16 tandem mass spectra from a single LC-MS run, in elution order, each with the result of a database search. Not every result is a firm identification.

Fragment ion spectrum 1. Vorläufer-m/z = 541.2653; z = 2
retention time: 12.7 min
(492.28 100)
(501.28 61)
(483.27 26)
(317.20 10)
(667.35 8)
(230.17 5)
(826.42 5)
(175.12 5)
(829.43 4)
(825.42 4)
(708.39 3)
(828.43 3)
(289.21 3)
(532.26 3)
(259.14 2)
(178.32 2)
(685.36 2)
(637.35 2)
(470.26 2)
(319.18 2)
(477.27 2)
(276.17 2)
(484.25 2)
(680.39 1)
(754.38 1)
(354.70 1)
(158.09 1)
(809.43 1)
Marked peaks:
175.12 → y1
276.17 → y2
501.28 → y5
317.20 → b1
158.09 → y1-NH3
259.14 → y2-NH3
484.25 → y5-NH3
667.35 → y7-H3PO4
483.27 → b3-H3PO4
637.35 → b5-H3PO4
708.39 → b6-H3PO4
809.43 → b7-H3PO4
289.21 → a1
492.28 → p-H3PO4++
532.26 → p-H2O++
230.17 → intact tag
Proposed peptides:
  (+229.16)-SPS(+79.97)PGATR 90%
  (+229.16)-S(+79.97)PSPGATR 10%
PTMs: a TMT 6/10/11-plex tag on the N-terminus and phosphorylation on S3
Molecular formula: C39[13C]4H74N12[15N]O17P
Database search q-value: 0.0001
Measured neutral mass: 1080.516 Da

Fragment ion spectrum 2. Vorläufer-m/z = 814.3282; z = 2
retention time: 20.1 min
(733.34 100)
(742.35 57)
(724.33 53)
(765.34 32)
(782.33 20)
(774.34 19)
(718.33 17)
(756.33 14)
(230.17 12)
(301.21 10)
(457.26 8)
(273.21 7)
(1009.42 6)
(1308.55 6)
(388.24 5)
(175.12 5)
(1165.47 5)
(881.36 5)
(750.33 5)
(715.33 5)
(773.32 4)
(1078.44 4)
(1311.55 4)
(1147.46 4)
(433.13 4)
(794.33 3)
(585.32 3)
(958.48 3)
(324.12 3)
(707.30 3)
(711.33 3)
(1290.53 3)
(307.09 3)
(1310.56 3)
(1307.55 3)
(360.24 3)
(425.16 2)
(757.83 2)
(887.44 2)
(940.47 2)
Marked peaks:
175.12 → y1
324.12 → y2
425.16 → y3
301.21 → b1
388.24 → b2
307.09 → y2-NH3
707.30 → y7-CH4SO
794.33 → y8-CH4SO
881.36 → y9-CH4SO
1009.42 → y10-CH4SO
457.26 → b3-H3PO4
585.32 → b4-H3PO4
887.44 → b8-H3PO4
958.48 → b9-H3PO4
273.21 → a1
360.24 → a2
765.34 → p-H3PO4++
782.33 → p-CH4SO++
230.17 → intact tag
Proposed peptides:
  (+229.16)-ASS(+79.97)QSSAGAM(+15.99)TC(+45.99)R 60%
  (+229.16)-ASSQS(+79.97)SAGAM(+15.99)TC(+45.99)R 20%
  (+229.16)-ASSQSS(+79.97)AGAM(+15.99)TC(+45.99)R 15%
Measured neutral mass: 1626.642 Da

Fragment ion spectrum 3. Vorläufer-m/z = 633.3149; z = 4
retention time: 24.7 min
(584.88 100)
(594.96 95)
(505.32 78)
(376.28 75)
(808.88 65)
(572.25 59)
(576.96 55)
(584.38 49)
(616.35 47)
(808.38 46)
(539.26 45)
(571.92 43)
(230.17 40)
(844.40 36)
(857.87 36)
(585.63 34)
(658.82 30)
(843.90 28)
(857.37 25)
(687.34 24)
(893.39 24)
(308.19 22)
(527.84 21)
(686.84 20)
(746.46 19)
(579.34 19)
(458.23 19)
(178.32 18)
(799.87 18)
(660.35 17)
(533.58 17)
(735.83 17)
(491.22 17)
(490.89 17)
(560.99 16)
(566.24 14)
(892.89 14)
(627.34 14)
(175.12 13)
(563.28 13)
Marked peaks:
376.28 → y1
505.32 → y2
746.46 → y4
735.83 → b11++
490.89 → b11+++
857.37 → b13++
571.92 → b13+++
892.89 → b14++
616.35 → y3-NH3
308.19 → y3-H2O++
686.84 → b11-H3PO4++
808.38 → b13-H3PO4++
843.90 → b14-H3PO4++
230.17 → intact tag
491.22 → b11+++ M+1
572.25 → b13+++ M+1
687.34 → b11-H3PO4++ M+1
808.88 → b13-H3PO4++ M+1
844.40 → b14-H3PO4++ M+1
857.87 → b13++ M+1
893.39 → b14++ M+1
Proposed peptides:
  (+229.16)-SRSSS(+79.97)RAEANDQDAIQEK(+229.16) 35%
  (+229.16)-SRS(+79.97)SSRAEANDQDAIQEK(+229.16) 20%
  (+229.16)-SRSS(+79.97)SRAEANDQDAIQEK(+229.16) 20%
  (+229.16)-S(+79.97)RSSSRAEANDQDAIQEK(+229.16) 15%
Measured neutral mass: 2529.230 Da

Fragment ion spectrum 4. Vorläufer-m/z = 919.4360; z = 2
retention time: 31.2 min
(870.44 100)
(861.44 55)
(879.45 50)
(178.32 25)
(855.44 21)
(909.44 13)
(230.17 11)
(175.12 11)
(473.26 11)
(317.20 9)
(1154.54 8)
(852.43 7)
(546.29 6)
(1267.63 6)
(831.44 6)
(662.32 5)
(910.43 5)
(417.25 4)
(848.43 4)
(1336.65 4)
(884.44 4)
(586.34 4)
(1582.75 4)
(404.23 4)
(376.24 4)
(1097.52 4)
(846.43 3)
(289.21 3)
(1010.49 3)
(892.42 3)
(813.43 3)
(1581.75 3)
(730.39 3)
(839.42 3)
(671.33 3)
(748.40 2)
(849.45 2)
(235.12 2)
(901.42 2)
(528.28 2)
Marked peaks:
175.12 → y1
417.25 → y3
546.29 → y4
909.44 → y7
1010.49 → y8
1097.52 → y9
1154.54 → y10
1267.63 → y11
317.20 → b1
404.23 → b2
528.28 → y4-H2O
892.42 → y7-NH3
1336.65 → y12-H3PO4
473.26 → b3-H3PO4
586.34 → b4-H3PO4
730.39 → b6-H3PO4
831.44 → b7-H3PO4
662.32 → b11-H3PO4++
289.21 → a1
376.24 → a2
870.44 → p-H3PO4++
910.43 → p-H2O++
235.12 → internal-PH
230.17 → intact tag
Proposed peptides:
  (+229.16)-SSS(+79.97)LGSTPHEELER 90%
PTMs: a TMT 6/10/11-plex tag on the N-terminus and phosphorylation on S3
Molecular formula: C70[13C]4H122N20[15N]O31P
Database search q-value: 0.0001
Measured neutral mass: 1836.857 Da

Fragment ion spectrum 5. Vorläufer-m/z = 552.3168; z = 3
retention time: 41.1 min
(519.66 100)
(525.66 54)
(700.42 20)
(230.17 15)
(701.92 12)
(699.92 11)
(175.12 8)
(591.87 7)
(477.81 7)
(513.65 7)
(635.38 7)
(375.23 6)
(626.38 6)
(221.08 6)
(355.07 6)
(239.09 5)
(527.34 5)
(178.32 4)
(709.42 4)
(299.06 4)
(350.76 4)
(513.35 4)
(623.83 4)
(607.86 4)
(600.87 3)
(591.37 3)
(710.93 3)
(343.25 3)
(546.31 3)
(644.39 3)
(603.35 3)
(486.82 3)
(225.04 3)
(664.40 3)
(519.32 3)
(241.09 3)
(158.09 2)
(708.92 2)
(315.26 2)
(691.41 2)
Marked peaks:
175.12 → y1
375.23 → y3
603.35 → y5
343.25 → b1
350.76 → b2++
158.09 → y1-NH3
607.86 → y10-H3PO4++
477.81 → b6-H3PO4++
527.34 → b7-H3PO4++
591.87 → b8-H3PO4++
635.38 → b9-H3PO4++
315.26 → a1
519.66 → p-H3PO4+++
546.31 → p-H2O+++
230.17 → intact tag
Proposed peptides:
  (+229.16)-LK(+229.16)AGGS(+79.97)VESLR 99%
PTMs: a TMT 6/10/11-plex tag on the N-terminus, a TMT 6/10/11-plex tag on K2 and phosphorylation on S6
Molecular formula: C63[13C]8H126N17[15N]2O23P
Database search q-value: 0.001
Measured neutral mass: 1653.929 Da

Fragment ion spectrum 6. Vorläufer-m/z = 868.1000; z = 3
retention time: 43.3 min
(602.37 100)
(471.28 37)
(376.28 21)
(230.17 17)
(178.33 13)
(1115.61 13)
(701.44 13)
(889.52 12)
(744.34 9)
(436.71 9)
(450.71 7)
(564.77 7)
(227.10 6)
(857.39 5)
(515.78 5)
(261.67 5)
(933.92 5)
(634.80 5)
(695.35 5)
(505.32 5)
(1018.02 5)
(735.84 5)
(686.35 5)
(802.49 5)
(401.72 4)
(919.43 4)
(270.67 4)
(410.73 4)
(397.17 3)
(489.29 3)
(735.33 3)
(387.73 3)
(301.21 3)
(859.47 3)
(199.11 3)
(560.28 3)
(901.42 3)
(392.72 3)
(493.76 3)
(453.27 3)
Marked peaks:
376.28 → y1
505.32 → y2
602.37 → y3
701.44 → y4
802.49 → y5
889.52 → y6
1115.61 → y8
301.21 → b1
450.71 → b6++
564.77 → b8++
744.34 → b12++
857.39 → b14++
471.28 → b3-H3PO4
401.72 → b6-H3PO4++
515.78 → b8-H3PO4++
634.80 → b10-H2O++
695.35 → b12-H3PO4++
735.33 → b12-H2O++
199.11 → internal-PE-CO
227.10 → internal-PE
560.28 → internal-PPHLD
230.17 → intact tag
735.84 → b12-H2O++ M+1
Proposed peptides:
  (+229.16)-ATS(+79.97)PPHLDGTSNPESTVPEK(+229.16) 90%
  (+229.16)-AT(+79.97)SPPHLDGTSNPESTVPEK(+229.16) 5%
PTMs: a TMT 6/10/11-plex tag on the N-terminus, phosphorylation on S3 and a TMT 6/10/11-plex tag on K20
Molecular formula: C103[13C]8H179N26[15N]2O41P
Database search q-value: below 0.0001
Measured neutral mass: 2601.278 Da

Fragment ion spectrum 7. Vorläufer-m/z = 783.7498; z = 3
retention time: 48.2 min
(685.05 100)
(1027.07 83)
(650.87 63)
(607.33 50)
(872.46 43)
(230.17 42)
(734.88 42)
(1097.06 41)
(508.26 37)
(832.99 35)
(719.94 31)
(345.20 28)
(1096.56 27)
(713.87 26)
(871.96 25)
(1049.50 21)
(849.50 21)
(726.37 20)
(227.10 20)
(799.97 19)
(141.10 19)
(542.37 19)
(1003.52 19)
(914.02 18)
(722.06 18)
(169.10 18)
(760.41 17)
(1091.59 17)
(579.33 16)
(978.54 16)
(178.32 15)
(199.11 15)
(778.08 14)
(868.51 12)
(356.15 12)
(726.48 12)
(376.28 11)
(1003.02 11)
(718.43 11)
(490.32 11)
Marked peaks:
376.28 → y1
490.32 → y2
718.43 → y4
650.87 → y9++
871.96 → y13++
1003.02 → y15++
345.20 → b1
508.26 → b2
607.33 → b3
1049.50 → b7
579.33 → a3
230.17 → intact tag
872.46 → y13++ M+1
1003.52 → y15++ M+1
Proposed peptides:
  (+229.16)-DYVPTEDSPRLEVENK(+229.16) 90%
PTMs: a TMT 6/10/11-plex tag on the N-terminus and a TMT 6/10/11-plex tag on K16
Molecular formula: C97[13C]8H167N23[15N]2O35
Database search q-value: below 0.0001
Measured neutral mass: 2348.228 Da

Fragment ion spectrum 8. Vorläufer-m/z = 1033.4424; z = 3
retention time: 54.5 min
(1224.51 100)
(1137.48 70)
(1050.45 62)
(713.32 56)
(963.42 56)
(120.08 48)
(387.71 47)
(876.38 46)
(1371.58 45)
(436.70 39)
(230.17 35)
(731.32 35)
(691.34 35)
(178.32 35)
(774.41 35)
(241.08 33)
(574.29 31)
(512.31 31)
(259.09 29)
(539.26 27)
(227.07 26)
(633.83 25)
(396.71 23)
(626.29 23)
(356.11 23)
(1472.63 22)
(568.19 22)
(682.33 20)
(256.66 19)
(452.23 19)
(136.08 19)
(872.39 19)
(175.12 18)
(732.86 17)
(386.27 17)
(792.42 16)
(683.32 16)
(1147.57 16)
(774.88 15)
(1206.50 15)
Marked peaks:
175.12 → y1
452.23 → y4
539.26 → y5
626.29 → y6
713.32 → y7
876.38 → y8
963.42 → y9
1050.45 → y10
1137.48 → y11
1224.51 → y12
1371.58 → y13
1472.63 → y14
386.27 → b1
872.39 → b5
436.70 → b5++
1206.50 → y12-H2O
512.31 → b3-H3PO4
256.66 → b3-H3PO4++
774.41 → b5-H3PO4
387.71 → b5-H3PO4++
1147.57 → b10-H3PO4
574.29 → b10-H3PO4++
691.34 → b12-H3PO4++
731.32 → b12-H2O++
120.08 → imm(F)
136.08 → imm(Y)
230.17 → intact tag
Proposed peptides:
  (+229.16)-RGS(+79.97)FDATGSGFSM(+15.99)TFSSSSYSSSGYGR 99%
PTMs: a TMT 6/10/11-plex tag on the N-terminus, phosphorylation on S3 and oxidation on M13
Molecular formula: C125[13C]4H190N34[15N]O50PS
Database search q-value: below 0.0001
Measured neutral mass: 3097.305 Da

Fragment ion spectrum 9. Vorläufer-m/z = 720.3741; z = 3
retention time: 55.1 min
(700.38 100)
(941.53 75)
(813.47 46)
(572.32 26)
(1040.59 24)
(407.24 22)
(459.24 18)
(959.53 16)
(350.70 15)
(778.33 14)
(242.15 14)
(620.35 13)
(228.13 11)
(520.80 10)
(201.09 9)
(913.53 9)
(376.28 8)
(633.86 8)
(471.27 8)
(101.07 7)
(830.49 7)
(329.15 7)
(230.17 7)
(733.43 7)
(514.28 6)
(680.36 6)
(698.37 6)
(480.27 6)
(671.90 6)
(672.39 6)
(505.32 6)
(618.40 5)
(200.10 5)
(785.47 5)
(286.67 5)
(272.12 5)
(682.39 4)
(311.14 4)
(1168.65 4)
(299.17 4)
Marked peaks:
376.28 → y1
505.32 → y2
618.40 → y3
733.43 → y4
959.53 → y6
480.27 → y6++
633.86 → y9++
682.39 → y10++
514.28 → b3-H3PO4
698.37 → b5-H3PO4
778.33 → b5-H2O
101.07 → imm(Q)
230.17 → intact tag
Proposed peptides:
  (+229.16)-SQS(+79.97)PSPPPLPEDLEK(+229.16) 90%
  (+229.16)-S(+79.97)QSPSPPPLPEDLEK(+229.16) 5%
PTMs: a TMT 6/10/11-plex tag on the N-terminus, phosphorylation on S3 and a TMT 6/10/11-plex tag on K15
Molecular formula: C87[13C]8H154N19[15N]2O33P
Measured neutral mass: 2158.100 Da

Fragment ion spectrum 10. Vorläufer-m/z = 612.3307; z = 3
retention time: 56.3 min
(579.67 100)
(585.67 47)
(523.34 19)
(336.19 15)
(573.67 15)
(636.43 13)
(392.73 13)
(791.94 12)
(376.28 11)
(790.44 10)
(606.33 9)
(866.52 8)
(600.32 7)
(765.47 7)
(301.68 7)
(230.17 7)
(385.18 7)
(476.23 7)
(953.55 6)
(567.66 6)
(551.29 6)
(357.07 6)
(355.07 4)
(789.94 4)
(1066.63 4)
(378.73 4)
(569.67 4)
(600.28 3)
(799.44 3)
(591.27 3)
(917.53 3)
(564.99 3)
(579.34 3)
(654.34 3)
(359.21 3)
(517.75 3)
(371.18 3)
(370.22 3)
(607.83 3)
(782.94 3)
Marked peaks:
376.28 → y1
523.34 → y2
636.43 → y3
765.47 → y4
866.52 → y5
953.55 → y6
1066.63 → y7
359.21 → b1
301.68 → b3++
385.18 → b4++
600.28 → b8++
336.19 → b4-H3PO4++
392.73 → b5-H3PO4++
476.23 → b6-H2O++
551.29 → b8-H3PO4++
591.27 → b8-H2O++
607.83 → b9-H3PO4++
579.67 → p-H3PO4+++
606.33 → p-H2O+++
230.17 → intact tag
Proposed peptides:
  (+229.16)-ESRS(+79.97)LSTELFK(+229.16) 50%
  (+229.16)-ESRS(+79.97)LSTEIFK(+229.16) 50%
Measured neutral mass: 1833.970 Da

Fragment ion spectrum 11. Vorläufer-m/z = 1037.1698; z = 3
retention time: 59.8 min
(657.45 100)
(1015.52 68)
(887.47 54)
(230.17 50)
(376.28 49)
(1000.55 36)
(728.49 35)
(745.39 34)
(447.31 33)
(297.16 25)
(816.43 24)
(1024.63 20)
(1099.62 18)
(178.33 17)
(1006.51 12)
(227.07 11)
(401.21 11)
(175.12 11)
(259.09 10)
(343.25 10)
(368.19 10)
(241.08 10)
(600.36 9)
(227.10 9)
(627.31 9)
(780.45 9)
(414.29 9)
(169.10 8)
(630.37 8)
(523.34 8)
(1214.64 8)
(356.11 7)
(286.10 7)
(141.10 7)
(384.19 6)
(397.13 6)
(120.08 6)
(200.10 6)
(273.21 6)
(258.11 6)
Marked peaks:
376.28 → y1
447.31 → y2
657.45 → y4
728.49 → y5
1024.63 → y8
343.25 → b1
414.29 → b2
630.37 → b4
745.39 → b5
816.43 → b6
887.47 → b7
1000.55 → b8
1099.62 → b9
1214.64 → b10
141.10 → internal-PA-CO
169.10 → internal-PA
200.10 → internal-AQ
241.08 → internal-EE-H2O
258.11 → internal-DAA
259.09 → internal-EE
297.16 → internal-PAQ
368.19 → internal-PAQA
230.17 → intact tag
Proposed peptides:
  (+229.16)-LASEDAALVDDDEESDT(+79.97)PAQAPLAK(+229.16) 70%
  (+229.16)-LASEDAALVDDDEES(+79.97)DTPAQAPLAK(+229.16) 30%
Measured neutral mass: 3108.488 Da

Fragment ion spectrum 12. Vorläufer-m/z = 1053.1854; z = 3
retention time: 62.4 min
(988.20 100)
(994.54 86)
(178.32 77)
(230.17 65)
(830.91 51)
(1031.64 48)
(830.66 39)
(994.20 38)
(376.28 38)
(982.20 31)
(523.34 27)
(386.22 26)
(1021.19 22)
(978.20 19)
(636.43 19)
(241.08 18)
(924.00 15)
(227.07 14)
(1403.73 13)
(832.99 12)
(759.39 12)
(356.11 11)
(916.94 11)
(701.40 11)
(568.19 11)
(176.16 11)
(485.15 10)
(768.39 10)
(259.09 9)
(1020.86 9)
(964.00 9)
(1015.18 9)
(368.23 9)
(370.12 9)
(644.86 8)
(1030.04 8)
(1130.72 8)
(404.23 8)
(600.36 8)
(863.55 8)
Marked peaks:
376.28 → y1
523.34 → y2
636.43 → y3
863.55 → y6
1031.64 → y8
1130.72 → y9
386.22 → b2-H3PO4
230.17 → intact tag
Proposed peptides:
  (+229.16)-SS(+79.97)PVPRS(+79.97)PDREDGEEVPAGGILFK(+229.16) 65%
  (+229.16)-S(+79.97)SPVPRS(+79.97)PDREDGEEVPAGGILFK(+229.16) 20%
Measured neutral mass: 3156.534 Da

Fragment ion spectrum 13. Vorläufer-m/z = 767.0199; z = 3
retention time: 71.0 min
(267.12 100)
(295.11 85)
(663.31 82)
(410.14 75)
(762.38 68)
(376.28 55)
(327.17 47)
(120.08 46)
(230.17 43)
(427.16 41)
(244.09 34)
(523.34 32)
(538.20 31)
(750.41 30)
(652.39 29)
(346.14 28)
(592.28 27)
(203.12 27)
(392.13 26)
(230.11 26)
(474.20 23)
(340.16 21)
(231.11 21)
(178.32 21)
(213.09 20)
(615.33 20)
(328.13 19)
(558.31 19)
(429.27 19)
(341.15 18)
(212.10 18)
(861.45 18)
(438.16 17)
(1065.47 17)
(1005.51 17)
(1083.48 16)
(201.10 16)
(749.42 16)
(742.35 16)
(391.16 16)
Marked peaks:
742.35 → y5
592.28 → b3
663.31 → b4
762.38 → b5
861.45 → b6
1005.51 → b8
1083.48 → y9-H3PO4
120.08 → imm(F)
230.17 → intact tag
Proposed peptides:
  (+229.16)-VC(+45.99)NAVVSGLSS(+79.97)GQEYQFR 55%
  (+229.16)-VC(+45.99)NAVVSGLS(+79.97)SGQEYQFR 35%
Measured neutral mass: 2298.038 Da

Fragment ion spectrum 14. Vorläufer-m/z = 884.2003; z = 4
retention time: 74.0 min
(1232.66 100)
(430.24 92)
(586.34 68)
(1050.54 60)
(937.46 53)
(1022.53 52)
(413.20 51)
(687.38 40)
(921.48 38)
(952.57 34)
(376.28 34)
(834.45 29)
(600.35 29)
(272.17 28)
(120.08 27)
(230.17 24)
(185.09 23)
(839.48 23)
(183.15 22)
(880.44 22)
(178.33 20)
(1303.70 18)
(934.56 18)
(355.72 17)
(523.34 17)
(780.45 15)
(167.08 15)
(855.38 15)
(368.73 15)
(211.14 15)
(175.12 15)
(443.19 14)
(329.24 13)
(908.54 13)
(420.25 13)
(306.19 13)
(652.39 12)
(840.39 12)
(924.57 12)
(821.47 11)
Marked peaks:
175.12 → y1
430.24 → y4
600.35 → y6
687.38 → y7
834.45 → y8
921.48 → y9
1022.53 → y10
1232.66 → y12
1303.70 → y13
329.24 → b1
880.44 → b6
937.46 → b7
1050.54 → b8
586.34 → b4-H3PO4
839.48 → b7-H3PO4
952.57 → b8-H3PO4
167.08 → internal-PS-H2O
183.15 → internal-LP-CO
185.09 → internal-PS
211.14 → internal-LP
413.20 → internal-PSID
443.19 → internal-PSGNS
120.08 → imm(F)
230.17 → intact tag
Proposed peptides:
  (+229.16)-VSTS(+79.97)PVGLPSIDPSGNSPSAAAPLTSFSGIPGTR 60%
  (+229.16)-VS(+79.97)TSPVGLPSIDPSGNSPSAAAPLTSFSGIPGTR 15%
  (+229.16)-VST(+79.97)SPVGLPSIDPSGNSPSAAAPLTSFSGIPGTR 15%
Measured neutral mass: 3532.772 Da

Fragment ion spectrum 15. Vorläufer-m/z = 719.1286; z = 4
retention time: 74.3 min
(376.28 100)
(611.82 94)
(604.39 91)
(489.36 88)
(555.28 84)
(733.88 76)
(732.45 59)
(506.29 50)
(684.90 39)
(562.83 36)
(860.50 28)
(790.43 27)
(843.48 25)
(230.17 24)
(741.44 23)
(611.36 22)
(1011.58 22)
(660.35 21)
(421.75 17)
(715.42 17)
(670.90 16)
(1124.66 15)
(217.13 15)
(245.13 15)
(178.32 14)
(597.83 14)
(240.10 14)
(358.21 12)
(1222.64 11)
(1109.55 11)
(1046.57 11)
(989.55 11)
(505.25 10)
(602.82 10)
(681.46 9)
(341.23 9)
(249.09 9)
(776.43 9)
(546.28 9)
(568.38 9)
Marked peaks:
376.28 → y1
489.36 → y2
604.39 → y3
732.45 → y4
860.50 → y5
989.55 → y6
1046.57 → y7
1109.55 → b7
555.28 → b7++
1222.64 → b8
611.82 → b8++
660.35 → b9++
733.88 → b10++
790.43 → b11++
715.42 → y4-NH3
358.21 → y4-NH3++
843.48 → y5-NH3
421.75 → y5-H2O++
568.38 → b3-H3PO4
681.46 → b4-H3PO4
341.23 → b4-H3PO4++
1011.58 → b7-H3PO4
506.29 → b7-H3PO4++
546.28 → b7-H2O++
1124.66 → b8-H3PO4
562.83 → b8-H3PO4++
602.82 → b8-H2O++
611.36 → b9-H3PO4++
684.90 → b10-H3PO4++
741.44 → b11-H3PO4++
217.13 → internal-PF-CO
245.13 → internal-PF
249.09 → internal-M(+15.99)T
505.25 → internal-PFLM(+15.99)
230.17 → intact tag
Proposed peptides:
  (+229.16)-RLS(+79.97)LSQDLPFLM(+15.99)TGEQQDLK(+229.16) 85%
  (+229.16)-RLSLS(+79.97)QDLPFLM(+15.99)TGEQQDLK(+229.16) 10%
PTMs: a TMT 6/10/11-plex tag on the N-terminus, phosphorylation on S3, oxidation on M12 and a TMT 6/10/11-plex tag on K20
Molecular formula: C117[13C]8H208N29[15N]2O41PS
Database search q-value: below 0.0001
Measured neutral mass: 2872.485 Da

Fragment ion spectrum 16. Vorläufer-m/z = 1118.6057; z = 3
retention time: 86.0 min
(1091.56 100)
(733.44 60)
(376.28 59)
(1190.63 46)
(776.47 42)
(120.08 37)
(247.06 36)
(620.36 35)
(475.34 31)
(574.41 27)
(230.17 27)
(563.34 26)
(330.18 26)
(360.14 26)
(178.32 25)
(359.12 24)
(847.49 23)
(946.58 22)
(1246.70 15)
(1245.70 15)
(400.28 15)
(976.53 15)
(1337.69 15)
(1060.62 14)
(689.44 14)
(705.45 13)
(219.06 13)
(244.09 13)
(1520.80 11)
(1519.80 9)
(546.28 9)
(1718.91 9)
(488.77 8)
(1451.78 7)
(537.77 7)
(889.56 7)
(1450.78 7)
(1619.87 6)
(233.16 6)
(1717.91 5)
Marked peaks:
376.28 → y1
475.34 → y2
574.41 → y3
689.44 → y4
776.47 → y5
889.56 → y6
946.58 → y7
1060.62 → y8
1245.70 → y10
1717.91 → y14
400.28 → b2
563.34 → b3
620.36 → b4
733.44 → b5
847.49 → b6
976.53 → b7
1091.56 → b8
1190.63 → b9
1337.69 → b10
1450.78 → b11
1519.80 → b12-H2O
705.45 → a5
219.06 → internal-PC(+45.99)-CO
244.09 → internal-NE
247.06 → internal-PC(+45.99)
359.12 → internal-NED
360.14 → internal-PC(+45.99)I
120.08 → imm(F)
230.17 → intact tag
1246.70 → y10 M+1
1451.78 → b11 M+1
1520.80 → b12-H2O M+1
1718.91 → y14 M+1
Proposed peptides:
  (+229.16)-GLYGINEDVFLSVPC(+45.99)ILGQNGISDVVK(+229.16) 99%
PTMs: a TMT 6/10/11-plex tag on the N-terminus, methylthio (MMTS) blocking on C15 and a TMT 6/10/11-plex tag on K27
Molecular formula: C145[13C]8H247N33[15N]2O44S2
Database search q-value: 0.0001
Measured neutral mass: 3352.795 Da

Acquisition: Sampled organism(s): Mus musculus. The study asks how the natural compound Corylin delays aging in mice, using proteome, phosphoproteome and lysine acetylome profiling of quadriceps, kidney and liver from male and female mice. Young, aged, and aged Corylin-treated mice are compared, with samples multiplexed by TMT 10-plex labeling alongside a pooled reference channel. These runs are the phosphoproteome part. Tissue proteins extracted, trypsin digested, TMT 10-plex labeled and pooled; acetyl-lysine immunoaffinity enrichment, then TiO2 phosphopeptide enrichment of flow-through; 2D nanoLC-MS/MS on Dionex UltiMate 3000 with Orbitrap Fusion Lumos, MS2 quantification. The sample: strain: C57BL/6J; material: quadriceps muscle; extract: TiO2 phosphopeptide enrichment (acetyl-lysine flow-through); sex: male; mixed groups: young, aged, aged + Corylin, pooled reference. Proteins were digested with trypsin. MS/MS acquired on Orbitrap Fusion Lumos.